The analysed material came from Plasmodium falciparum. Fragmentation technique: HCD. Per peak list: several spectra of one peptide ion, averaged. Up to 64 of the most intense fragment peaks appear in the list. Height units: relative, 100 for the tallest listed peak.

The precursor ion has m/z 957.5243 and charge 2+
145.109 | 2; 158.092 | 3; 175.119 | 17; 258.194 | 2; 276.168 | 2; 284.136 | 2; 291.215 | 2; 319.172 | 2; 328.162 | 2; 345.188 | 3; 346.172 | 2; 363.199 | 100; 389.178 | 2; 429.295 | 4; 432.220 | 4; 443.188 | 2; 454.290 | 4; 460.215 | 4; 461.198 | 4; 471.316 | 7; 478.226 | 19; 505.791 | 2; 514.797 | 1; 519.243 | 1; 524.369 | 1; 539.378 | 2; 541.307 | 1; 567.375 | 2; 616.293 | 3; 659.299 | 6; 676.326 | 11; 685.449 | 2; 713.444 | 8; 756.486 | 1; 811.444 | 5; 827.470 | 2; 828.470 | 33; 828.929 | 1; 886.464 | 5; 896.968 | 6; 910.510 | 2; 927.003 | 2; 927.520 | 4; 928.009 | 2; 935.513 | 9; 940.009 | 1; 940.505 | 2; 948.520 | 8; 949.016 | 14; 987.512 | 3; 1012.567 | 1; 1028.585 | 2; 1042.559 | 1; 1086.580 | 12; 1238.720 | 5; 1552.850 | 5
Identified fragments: y_1 +R (175.119), y_2 +T (276.168), y_3 +S (363.199), y_4 +D (478.226), y_6 +PT (676.326), y_8 +PI (886.464), y_9 +T (987.512), y_10 +V (1086.580), y_15^2 (828.929), b_1 +(itraq4)-I (258.194), b_3 +GR (471.316), b_5 +IE (713.444), b_6 +D (828.470), b_8 +VT (1028.585), b_8^2 (514.797), b_10 +PI (1238.720), y_1-NH3 (158.092), y_3-H2O (345.188), y_3-NH3 (346.172), y_4-H2O (460.215), y_4-NH3 (461.198), y_6-NH3 (659.299), b_3-NH3 (454.290), b_4-NH3 (567.375), b_6-NH3 (811.444), b_7-NH3 (910.510), b_8-H2O^2 (505.791), a_5 (685.449), parent-H2O^2 (948.520), parent-NH3^2 (949.016), cleaved tag (145.109)
Peptide: (itraq4)-IGRIEDVTPIPTDSTR
Probability correct: 0.99
Formula: C79[13C]3H140N23[15N]O28; Monoisotopic mass: 1913.0340 Da; Share of listed intensity explained: 82%; Cleavages seen: 11 of 15